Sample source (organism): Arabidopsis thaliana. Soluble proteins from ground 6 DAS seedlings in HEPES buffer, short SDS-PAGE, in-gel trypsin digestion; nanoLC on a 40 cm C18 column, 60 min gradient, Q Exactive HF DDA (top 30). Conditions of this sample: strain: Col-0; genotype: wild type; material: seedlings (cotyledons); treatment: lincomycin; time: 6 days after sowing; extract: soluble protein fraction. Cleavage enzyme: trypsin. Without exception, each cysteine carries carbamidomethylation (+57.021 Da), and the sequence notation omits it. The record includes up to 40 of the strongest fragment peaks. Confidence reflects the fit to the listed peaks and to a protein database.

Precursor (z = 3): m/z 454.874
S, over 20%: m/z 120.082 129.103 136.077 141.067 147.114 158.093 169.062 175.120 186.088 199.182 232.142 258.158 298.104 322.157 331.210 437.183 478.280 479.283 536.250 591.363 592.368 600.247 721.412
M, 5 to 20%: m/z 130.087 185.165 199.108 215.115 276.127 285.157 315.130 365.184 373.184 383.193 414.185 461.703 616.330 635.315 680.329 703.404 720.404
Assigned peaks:
ion	m/z
Imm-Y	136.077
a2	158.093
b2-NH3	169.062
y1	175.120
b2	186.088
y2-CH4SO	258.158
b3	285.157
y2	322.157
y3-CH4SO	373.184
y3	437.183
y4-CH4SO	536.250
y4	600.247
y5-CH4SO	635.315
Match: NAVESYVYDM(ox)R
Confidence in the match: 99%
PTMs: oxidation on M10 | Theoretical neutral mass: 1361.5922 Da | Matched intensity: 41% | Bonds covered: 6 of 10 | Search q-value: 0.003 | Residues the ladder does not order: N1-A2, E4-V7